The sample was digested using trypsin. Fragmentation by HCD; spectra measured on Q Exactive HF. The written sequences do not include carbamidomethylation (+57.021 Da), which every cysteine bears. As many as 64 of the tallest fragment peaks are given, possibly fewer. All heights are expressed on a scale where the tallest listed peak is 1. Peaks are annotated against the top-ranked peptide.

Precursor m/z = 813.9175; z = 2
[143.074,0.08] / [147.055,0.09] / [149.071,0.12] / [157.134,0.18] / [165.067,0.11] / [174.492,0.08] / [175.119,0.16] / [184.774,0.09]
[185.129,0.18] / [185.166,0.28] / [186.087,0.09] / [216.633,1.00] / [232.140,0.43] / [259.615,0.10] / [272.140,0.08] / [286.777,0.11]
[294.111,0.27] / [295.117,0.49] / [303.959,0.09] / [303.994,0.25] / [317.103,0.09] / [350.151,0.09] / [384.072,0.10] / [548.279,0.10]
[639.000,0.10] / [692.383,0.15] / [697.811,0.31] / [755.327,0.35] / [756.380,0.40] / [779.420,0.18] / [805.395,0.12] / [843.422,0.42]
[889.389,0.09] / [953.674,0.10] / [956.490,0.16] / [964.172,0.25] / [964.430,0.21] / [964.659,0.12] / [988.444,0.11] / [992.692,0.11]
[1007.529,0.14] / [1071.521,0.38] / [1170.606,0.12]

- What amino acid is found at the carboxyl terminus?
  R, that is, arginine.

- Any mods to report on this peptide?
  Yes. On the peptide: oxidation on M12.

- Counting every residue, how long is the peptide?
  15 residues in total.

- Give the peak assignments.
  y1 at 175.119, y6 at 756.380, y7 at 843.422, y8 at 956.490, y9 at 1071.521, y10 at 1170.606, b2 at 185.129, y6-CH4SO at 692.383, y7-CH4SO at 779.420, y9-CH4SO at 1007.529, a2 at 157.134, precursor-NH3^2 at 805.395

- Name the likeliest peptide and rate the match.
  AIANSVDISPVM[+15.9949]THR (99%)

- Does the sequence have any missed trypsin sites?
  Count: 0.

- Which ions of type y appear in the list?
  y1, y6, y7, y8, y9 and y10.